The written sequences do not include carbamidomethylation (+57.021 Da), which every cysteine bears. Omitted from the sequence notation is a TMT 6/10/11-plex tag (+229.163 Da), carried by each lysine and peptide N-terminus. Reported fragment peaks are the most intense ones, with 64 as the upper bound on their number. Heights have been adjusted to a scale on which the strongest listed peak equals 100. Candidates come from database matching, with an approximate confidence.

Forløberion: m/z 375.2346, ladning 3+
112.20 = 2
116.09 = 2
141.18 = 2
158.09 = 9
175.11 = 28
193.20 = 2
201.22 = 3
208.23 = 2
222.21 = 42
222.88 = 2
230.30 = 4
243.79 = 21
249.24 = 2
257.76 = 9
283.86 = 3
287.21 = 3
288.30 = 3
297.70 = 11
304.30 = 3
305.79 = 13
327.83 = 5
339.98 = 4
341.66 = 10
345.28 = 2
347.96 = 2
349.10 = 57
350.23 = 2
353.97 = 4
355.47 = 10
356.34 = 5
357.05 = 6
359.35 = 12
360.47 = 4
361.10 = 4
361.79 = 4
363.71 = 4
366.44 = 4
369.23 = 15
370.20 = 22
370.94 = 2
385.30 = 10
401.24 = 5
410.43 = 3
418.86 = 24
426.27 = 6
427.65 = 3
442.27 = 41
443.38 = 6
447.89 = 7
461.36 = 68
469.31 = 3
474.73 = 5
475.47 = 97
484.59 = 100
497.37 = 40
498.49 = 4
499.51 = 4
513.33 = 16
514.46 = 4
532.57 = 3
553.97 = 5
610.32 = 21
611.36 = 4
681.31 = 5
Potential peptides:
  GRAPAGPLR (99%)
Precursor mass error: -0.4 ppm; Bonds covered: 7 of 8; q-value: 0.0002; Protein match: Ribosome production factor 1 (PAPYR_6219, A0ABQ8UI52); Position in protein: 558-566; Stretches of unproven order: R2-A3
Annotated peaks: y1-NH3 158.09 | y1 175.11 | b1 287.21 | y6^2 305.79 | b5^2 or y7^2 341.66 | precursor-H2O^3 369.23 | b6^2 370.20 | y3 385.30 | b7^2 418.86 | b2-NH3 426.27 | y4 442.27 | b8^2 475.47 | y5 513.33 | y6 610.32

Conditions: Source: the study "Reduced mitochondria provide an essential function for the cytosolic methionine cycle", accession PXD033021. Sample from Paratrimastix pyriformis. Sample details: material: cells; tmt channels: differential centrifugation subcellular fractions (LOPIT). Digestion protease: trypsin. Setup: Orbitrap Fusion, CID. The fragment scans are low resolution (about ±0.5 m/z).